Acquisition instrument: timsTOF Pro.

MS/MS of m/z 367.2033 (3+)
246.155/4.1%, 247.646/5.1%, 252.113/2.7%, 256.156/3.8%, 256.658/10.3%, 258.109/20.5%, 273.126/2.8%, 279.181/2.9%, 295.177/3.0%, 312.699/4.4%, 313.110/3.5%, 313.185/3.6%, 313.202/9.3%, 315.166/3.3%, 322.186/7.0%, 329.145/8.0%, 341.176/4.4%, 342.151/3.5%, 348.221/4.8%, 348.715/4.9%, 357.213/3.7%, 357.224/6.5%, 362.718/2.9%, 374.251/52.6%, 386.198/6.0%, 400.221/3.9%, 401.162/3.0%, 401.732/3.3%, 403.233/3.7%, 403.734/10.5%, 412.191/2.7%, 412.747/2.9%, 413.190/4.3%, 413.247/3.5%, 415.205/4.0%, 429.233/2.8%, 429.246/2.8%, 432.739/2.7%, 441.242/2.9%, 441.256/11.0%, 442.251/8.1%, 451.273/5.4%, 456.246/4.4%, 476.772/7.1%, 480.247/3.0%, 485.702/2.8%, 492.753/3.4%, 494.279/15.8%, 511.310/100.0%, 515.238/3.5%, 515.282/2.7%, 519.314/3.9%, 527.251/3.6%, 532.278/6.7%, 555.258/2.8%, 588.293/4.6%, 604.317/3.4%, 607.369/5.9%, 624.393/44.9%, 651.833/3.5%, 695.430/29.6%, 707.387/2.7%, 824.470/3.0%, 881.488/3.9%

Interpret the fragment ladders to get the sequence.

The precursor is at m/z 367.2033, its charge is 3+, and its neutral mass is 1098.588 Da.

y ladder, starting at 19.018 for water plus a proton, read from the C-terminus:
y2 246.155: +227.137 = possibly A + R, or L/I + N, or Q + V (order not shown)
y3 374.251: +128.096 = K
y4 511.310: +137.059 = H
y5 624.393: +113.083 = L/I
y6 695.430: +71.037 = A
y7 824.470: +129.040 = E
y8 881.488: +57.018 = G
Step from the final y ion to the whole peptide (MH+): 218.11 = possibly A + F (order not shown)

Reading, N- to C-terminus: (218.11 Da)GEALHK(227.137 Da) (unresolved stretches are given as masses). Each L may be isoleucine.

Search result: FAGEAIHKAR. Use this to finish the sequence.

218.11 = FA (calculated 218.106)
227.137 = AR (calculated 227.138)
Calculated mass 1098.593 Da; observed 1098.588 Da.

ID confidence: 99%
Peak assignments: 246.155 y2; 247.646 y4-17^2; 256.156 y4^2; 258.109 internal AGE; 312.699 y5^2; 322.186 internal AIH; 329.145 internal AGEA; 348.221 y6^2; 357.224 y3-17; 374.251 y3; 403.734 y7-18^2; 412.747 y7^2; 432.739 y8-17^2; 441.256 y8^2; 476.772 y9^2; 494.279 y4-17; 511.310 y4; 607.369 y5-17; 624.393 y5; 695.430 y6; 824.470 y7; 881.488 y8